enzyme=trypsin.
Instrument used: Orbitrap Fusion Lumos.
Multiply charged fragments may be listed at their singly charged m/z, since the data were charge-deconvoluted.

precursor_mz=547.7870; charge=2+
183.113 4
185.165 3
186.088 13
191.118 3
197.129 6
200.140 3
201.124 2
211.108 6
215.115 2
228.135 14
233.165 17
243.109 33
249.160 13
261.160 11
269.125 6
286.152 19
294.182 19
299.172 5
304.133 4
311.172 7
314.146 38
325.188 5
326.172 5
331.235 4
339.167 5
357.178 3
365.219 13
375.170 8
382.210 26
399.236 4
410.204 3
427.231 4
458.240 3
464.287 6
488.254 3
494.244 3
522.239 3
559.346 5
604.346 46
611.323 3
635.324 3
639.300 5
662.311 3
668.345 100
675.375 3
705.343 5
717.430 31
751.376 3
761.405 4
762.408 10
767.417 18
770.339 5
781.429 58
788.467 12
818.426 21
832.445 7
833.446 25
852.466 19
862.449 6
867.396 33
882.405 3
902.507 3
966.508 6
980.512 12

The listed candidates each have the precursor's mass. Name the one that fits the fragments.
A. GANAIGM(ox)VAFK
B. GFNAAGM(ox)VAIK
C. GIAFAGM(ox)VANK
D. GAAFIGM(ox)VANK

The answer is GANAIGM(ox)VAFK, option A. A count of matched b and y ions gives 11 for A, 1 for B, 2 for C and 3 for D.

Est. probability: 99%
Marked peaks: 215.115 a3 | 243.109 b3 | 286.152 a4 | 294.182 y2 | 299.172 int. NAI | 304.133 int. GM(ox)V | 314.146 b4 | 365.219 y3 | 375.170 int. GM(ox)VA | 399.236 a5 | 410.204 b5-NH3 | 427.231 b5 | 464.287 y4 | 604.346 y6-CH4SO | 611.323 y5 | 668.345 y6 | 717.430 y7-CH4SO | 781.429 y7 | 788.467 y8-CH4SO | 852.466 y8 | 902.507 y9-CH4SO | 966.508 y9